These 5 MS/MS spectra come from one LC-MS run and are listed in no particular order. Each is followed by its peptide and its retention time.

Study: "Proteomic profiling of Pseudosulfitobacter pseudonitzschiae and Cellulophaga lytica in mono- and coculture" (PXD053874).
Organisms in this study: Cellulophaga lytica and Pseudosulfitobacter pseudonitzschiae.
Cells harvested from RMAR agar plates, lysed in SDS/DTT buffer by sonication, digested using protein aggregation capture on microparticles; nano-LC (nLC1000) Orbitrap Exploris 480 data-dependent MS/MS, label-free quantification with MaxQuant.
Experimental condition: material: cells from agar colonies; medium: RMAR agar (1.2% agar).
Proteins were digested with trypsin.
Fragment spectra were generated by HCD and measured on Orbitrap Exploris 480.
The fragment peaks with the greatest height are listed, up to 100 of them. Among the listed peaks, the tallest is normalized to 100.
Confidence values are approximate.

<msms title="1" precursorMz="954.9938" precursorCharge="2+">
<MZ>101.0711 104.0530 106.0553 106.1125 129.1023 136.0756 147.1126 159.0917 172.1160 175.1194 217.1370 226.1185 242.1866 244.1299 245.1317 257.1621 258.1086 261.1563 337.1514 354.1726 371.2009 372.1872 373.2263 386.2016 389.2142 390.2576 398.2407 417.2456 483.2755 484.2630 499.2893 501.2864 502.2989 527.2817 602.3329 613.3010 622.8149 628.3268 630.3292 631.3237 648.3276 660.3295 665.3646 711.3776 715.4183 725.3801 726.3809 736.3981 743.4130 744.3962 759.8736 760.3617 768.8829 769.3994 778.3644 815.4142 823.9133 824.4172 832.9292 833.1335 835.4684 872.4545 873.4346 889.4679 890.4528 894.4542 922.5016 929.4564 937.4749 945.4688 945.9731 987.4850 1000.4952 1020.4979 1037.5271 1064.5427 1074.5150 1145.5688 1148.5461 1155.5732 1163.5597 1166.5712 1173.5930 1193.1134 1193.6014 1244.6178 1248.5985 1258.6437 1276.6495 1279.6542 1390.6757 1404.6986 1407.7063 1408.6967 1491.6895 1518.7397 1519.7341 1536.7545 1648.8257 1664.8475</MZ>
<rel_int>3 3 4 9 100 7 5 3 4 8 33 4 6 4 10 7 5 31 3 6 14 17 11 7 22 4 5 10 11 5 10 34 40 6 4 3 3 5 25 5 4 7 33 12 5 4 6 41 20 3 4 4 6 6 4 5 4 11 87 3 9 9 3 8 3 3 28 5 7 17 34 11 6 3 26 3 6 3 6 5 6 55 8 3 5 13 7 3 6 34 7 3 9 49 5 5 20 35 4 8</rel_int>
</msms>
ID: MIKQEIEDSVAYLQNK
Confidence in the match: secure
Matched peaks:
m/z 147.1126: y1
m/z 261.1563: y2
m/z 389.2142: y3
m/z 502.2989: y4
m/z 665.3646: y5
m/z 736.3981: y6
m/z 835.4684: y7
m/z 922.5016: y8
m/z 1037.5271: y9
m/z 1166.5712: y10
m/z 1279.6542: y11
m/z 1408.6967: y12
m/z 1536.7545: y13
m/z 768.8829: y13^2+
m/z 1664.8475: y14
m/z 832.9292: y14^2+
m/z 889.4679: y15^2+
m/z 245.1317: b2
m/z 373.2263: b3
m/z 501.2864: b4
m/z 630.3292: b5
m/z 743.4130: b6
m/z 872.4545: b7
m/z 987.4850: b8
m/z 1074.5150: b9
m/z 1173.5930: b10
m/z 1244.6178: b11
m/z 622.8149: b11^2+
m/z 1648.8257: b14
m/z 129.1023: y1-18
m/z 244.1299: y2-17
m/z 372.1872: y3-17
m/z 1020.4979: y9-17
m/z 631.3237: y11-18^2+
m/z 1518.7397: y13-18
m/z 1519.7341: y13-17
m/z 759.8736: y13-18^2+
m/z 760.3617: y13-17^2+
m/z 824.4172: y14-17^2+
m/z 483.2755: b4-18
m/z 484.2630: b4-17
m/z 613.3010: b5-17
m/z 726.3809: b6-17
m/z 1155.5732: b10-18
m/z 217.1370: a2
m/z 602.3329: a5
m/z 715.4183: a6
m/z 242.1866: IK internal
m/z 257.1621: KQ internal
m/z 258.1086: QE internal
m/z 386.2016: KQE internal
m/z 499.2893: IKQE internal
m/z 101.0711: immonium Q
m/z 104.0530: immonium M
m/z 136.0756: immonium Y
RT: 31.3 min

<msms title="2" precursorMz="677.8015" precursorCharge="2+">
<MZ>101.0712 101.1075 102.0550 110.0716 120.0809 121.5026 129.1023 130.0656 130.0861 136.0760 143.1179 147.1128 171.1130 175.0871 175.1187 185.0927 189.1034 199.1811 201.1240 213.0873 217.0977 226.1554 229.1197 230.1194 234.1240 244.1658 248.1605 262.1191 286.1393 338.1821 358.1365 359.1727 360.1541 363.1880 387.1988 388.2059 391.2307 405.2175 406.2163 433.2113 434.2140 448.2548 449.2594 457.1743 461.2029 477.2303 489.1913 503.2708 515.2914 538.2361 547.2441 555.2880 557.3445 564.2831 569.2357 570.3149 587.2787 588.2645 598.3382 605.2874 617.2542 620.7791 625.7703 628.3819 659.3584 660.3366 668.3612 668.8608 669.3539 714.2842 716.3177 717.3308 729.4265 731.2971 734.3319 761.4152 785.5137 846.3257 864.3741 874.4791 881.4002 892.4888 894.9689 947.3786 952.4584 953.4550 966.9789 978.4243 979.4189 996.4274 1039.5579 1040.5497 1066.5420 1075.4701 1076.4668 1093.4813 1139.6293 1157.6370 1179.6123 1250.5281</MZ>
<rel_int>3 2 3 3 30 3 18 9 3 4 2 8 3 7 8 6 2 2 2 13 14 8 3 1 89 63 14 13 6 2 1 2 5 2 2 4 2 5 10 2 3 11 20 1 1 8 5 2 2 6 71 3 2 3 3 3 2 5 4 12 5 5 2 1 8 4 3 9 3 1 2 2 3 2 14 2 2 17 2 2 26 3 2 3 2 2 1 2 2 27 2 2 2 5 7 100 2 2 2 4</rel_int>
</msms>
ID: NFPDFEQNDTK
Confidence in the match: secure
Matched peaks:
m/z 147.1128: y1
m/z 248.1605: y2
m/z 363.1880: y3
m/z 477.2303: y4
m/z 605.2874: y5
m/z 734.3319: y6
m/z 881.4002: y7
m/z 996.4274: y8
m/z 1093.4813: y9
m/z 547.2441: y9^2+
m/z 620.7791: y10^2+
m/z 262.1191: b2
m/z 359.1727: b3
m/z 129.1023: y1-18
m/z 130.0861: y1-17
m/z 587.2787: y5-18
m/z 588.2645: y5-17
m/z 716.3177: y6-18
m/z 864.3741: y7-17
m/z 978.4243: y8-18
m/z 1075.4701: y9-18
m/z 538.2361: y9-18^2+
m/z 457.1743: b4-17
m/z 234.1240: a2
m/z 185.0927: PD-28 internal
m/z 213.0873: PD internal
m/z 358.1365: QND internal
m/z 360.1541: FPD internal
m/z 617.2542: PDFEQ internal
m/z 731.2971: PDFEQN internal
m/z 101.0712: immonium Q
m/z 101.1075: immonium K
m/z 102.0550: immonium E
m/z 120.0809: immonium F
m/z 979.4189: y8-18 isotope
RT: 26.4 min

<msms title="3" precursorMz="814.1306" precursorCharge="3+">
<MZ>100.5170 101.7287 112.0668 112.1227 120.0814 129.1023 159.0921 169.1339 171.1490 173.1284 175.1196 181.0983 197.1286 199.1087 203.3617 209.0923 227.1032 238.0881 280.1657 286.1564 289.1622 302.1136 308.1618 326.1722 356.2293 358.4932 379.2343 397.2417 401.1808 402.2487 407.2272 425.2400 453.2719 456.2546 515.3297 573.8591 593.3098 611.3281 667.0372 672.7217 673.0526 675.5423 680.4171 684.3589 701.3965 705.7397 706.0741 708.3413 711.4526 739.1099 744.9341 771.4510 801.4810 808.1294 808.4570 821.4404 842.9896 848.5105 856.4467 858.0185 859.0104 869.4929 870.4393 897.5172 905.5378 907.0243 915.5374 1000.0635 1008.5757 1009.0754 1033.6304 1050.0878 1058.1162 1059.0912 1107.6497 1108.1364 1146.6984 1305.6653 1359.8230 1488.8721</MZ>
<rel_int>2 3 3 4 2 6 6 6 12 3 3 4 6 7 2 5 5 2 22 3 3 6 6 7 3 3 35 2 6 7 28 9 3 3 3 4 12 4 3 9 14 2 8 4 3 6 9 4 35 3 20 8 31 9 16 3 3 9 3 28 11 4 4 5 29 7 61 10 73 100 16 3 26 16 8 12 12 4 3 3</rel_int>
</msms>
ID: EPVVWDILENVLKGHPVLLNR
Confidence in the match: secure
Matched peaks:
m/z 175.1196: y1
m/z 289.1622: y2
m/z 402.2487: y3
m/z 515.3297: y4
m/z 711.4526: y6
m/z 356.2293: y6^2+
m/z 848.5105: y7
m/z 905.5378: y8
m/z 453.2719: y8^2+
m/z 1033.6304: y9
m/z 1146.6984: y10
m/z 573.8591: y10^2+
m/z 1359.8230: y12
m/z 680.4171: y12^2+
m/z 1488.8721: y13
m/z 744.9341: y13^2+
m/z 801.4810: y14^2+
m/z 858.0185: y15^2+
m/z 915.5374: y16^2+
m/z 1008.5757: y17^2+
m/z 1058.1162: y18^2+
m/z 705.7397: y18^3+
m/z 1107.6497: y19^2+
m/z 227.1032: b2
m/z 326.1722: b3
m/z 425.2400: b4
m/z 611.3281: b5
m/z 907.0243: y16-17^2+
m/z 1000.0635: y17-17^2+
m/z 209.0923: b2-18
m/z 308.1618: b3-18
m/z 407.2272: b4-18
m/z 593.3098: b5-18
m/z 708.3413: b6-18
m/z 199.1087: a2
m/z 808.1294: precursor-18^3+
m/z 808.4570: precursor-17^3+
m/z 169.1339: PV-28 internal
m/z 197.1286: PV internal
m/z 286.1564: VW internal
m/z 302.1136: WD internal
m/z 401.1808: VWD internal
m/z 159.0921: immonium W
m/z 706.0741: y18^3+ isotope
m/z 1009.0754: y17^2+ isotope
RT: 56.3 min

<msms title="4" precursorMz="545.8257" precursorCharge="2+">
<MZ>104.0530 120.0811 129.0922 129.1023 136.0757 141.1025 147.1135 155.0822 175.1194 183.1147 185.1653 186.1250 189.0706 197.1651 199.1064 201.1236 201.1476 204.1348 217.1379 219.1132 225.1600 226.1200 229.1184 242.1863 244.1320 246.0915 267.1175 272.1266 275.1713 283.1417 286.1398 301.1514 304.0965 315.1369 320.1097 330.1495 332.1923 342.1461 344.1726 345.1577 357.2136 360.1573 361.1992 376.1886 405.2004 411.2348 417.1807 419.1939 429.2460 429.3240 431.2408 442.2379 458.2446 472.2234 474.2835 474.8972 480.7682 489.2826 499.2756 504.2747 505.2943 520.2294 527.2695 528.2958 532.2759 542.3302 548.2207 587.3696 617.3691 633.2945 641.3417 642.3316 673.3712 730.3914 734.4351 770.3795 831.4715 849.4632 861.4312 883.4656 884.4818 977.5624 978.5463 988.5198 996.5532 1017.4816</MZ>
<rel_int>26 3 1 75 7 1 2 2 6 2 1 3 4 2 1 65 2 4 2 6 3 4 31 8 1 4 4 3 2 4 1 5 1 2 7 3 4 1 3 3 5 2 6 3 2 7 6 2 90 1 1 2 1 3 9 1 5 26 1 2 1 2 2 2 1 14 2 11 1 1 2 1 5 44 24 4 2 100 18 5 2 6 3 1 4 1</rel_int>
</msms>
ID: LKDFLIWR
Confidence in the match: secure
Matched peaks:
m/z 175.1194: y1
m/z 361.1992: y2
m/z 474.2835: y3
m/z 587.3696: y4
m/z 734.4351: y5
m/z 849.4632: y6
m/z 977.5624: y7
m/z 489.2826: y7^2+
m/z 242.1863: b2
m/z 357.2136: b3
m/z 617.3691: b5
m/z 344.1726: y2-17
m/z 480.7682: y7-17^2+
m/z 225.1600: b2-17
m/z 244.1320: b4-17^2+
m/z 376.1886: DFL internal
m/z 120.0811: immonium F
Probable co-eluting peptide: DLMGMIPGAGK, charge 2, m/z 545.28; its peaks: y1 147.1135, y2 204.1348, b2 229.1184, y3 275.1713, y4 332.1923, b3 360.1573, b4 417.1807, y5 429.2460, y6 542.3302, b5 548.2207, y7 673.3712, y8 730.3914, y9 861.4312
RT: 34.7 min

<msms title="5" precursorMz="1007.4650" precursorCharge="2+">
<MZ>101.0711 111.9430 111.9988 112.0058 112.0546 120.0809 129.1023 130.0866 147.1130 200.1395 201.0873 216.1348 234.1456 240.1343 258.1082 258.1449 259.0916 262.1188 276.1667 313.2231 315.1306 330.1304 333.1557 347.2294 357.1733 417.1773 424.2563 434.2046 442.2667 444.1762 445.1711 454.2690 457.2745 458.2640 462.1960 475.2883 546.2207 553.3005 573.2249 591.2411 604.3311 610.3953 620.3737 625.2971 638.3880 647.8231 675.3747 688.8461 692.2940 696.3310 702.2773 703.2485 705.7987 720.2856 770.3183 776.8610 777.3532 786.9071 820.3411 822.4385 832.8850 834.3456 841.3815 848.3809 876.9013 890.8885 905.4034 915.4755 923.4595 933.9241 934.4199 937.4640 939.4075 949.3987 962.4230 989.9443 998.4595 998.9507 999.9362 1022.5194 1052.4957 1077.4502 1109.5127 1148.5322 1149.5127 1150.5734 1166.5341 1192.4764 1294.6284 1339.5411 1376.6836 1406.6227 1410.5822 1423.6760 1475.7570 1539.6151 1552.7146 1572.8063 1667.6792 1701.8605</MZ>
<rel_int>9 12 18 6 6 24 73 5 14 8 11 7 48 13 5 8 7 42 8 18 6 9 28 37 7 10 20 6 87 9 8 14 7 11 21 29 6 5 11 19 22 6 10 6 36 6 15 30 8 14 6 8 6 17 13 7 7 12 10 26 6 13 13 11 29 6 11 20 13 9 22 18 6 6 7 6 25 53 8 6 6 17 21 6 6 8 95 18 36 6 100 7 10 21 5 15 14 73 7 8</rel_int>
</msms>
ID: FNAEEEKGGDDFAEQLSK
Confidence in the match: probable
Matched peaks:
m/z 147.1130: y1
m/z 234.1456: y2
m/z 347.2294: y3
m/z 475.2883: y4
m/z 604.3311: y5
m/z 675.3747: y6
m/z 822.4385: y7
m/z 937.4640: y8
m/z 1052.4957: y9
m/z 1109.5127: y10
m/z 1166.5341: y11
m/z 1294.6284: y12
m/z 647.8231: y12^2+
m/z 1423.6760: y13
m/z 1552.7146: y14
m/z 776.8610: y14^2+
m/z 841.3815: y15^2+
m/z 876.9013: y16^2+
m/z 933.9241: y17^2+
m/z 262.1188: b2
m/z 333.1557: b3
m/z 462.1960: b4
m/z 591.2411: b5
m/z 720.2856: b6
m/z 848.3809: b7
m/z 905.4034: b8
m/z 962.4230: b9
m/z 1077.4502: b10
m/z 1192.4764: b11
m/z 1339.5411: b12
m/z 1410.5822: b13
m/z 705.7987: b13^2+
m/z 1539.6151: b14
m/z 770.3183: b14^2+
m/z 1667.6792: b15
m/z 834.3456: b15^2+
m/z 890.8885: b16^2+
m/z 129.1023: y1-18
m/z 130.0866: y1-17
m/z 216.1348: y2-18
m/z 457.2745: y4-18
m/z 458.2640: y4-17
m/z 1148.5322: y11-18
m/z 1149.5127: y11-17
m/z 445.1711: b4-17
m/z 702.2773: b6-18
m/z 434.2046: a4
m/z 692.2940: a6
m/z 998.4595: precursor-18^2+
m/z 998.9507: precursor-17^2+
m/z 201.0873: AE internal
m/z 240.1343: EK-18 internal
m/z 258.1082: EQ internal
m/z 258.1449: EK internal
m/z 259.0916: EE internal
m/z 315.1306: NAE internal
m/z 330.1304: AEE internal
m/z 444.1762: NAEE internal
m/z 101.0711: immonium Q
m/z 120.0809: immonium F
Probable co-eluting peptide: LAKEPVPEQVNIAYGETR, charge 2, m/z 1007.54; its peaks: y2 276.1667, b3 313.2231, b4 442.2667, y5 625.2971, b6 638.3880, y6 696.3310, y8 923.4595, y12 1376.6836, y13 1475.7570, y14 1572.8063
RT: 24.8 min